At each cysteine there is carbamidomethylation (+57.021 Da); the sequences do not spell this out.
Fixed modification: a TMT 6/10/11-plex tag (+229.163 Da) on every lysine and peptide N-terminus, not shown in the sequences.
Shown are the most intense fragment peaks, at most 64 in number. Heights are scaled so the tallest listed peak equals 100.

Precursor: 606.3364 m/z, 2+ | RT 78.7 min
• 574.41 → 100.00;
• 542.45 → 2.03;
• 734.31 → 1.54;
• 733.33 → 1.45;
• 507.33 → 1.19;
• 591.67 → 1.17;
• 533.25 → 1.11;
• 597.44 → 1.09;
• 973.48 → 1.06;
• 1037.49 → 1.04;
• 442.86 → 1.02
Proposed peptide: M(ox)TAFIVER (prob. 90%)
Elemental formula: C51[13C]4H91N12[15N]O15S
Mass error: -0.0 ppm
Intensity explained: 0%
Bond coverage: 0 of 7
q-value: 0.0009
Species: Mus musculus
Observed mass: 1210.658 Da
Stretches of unproven order: M1-R8

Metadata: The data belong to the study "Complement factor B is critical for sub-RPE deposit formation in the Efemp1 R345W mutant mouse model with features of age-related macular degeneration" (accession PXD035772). The sample originates from Mus musculus. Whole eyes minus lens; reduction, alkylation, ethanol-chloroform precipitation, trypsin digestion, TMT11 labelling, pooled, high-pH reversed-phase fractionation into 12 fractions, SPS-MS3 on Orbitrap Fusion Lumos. Protein digestion was performed with trypsin. MS/MS on Orbitrap Fusion Lumos, fragmentation by CID. The fragment scans are low resolution (about ±0.5 m/z).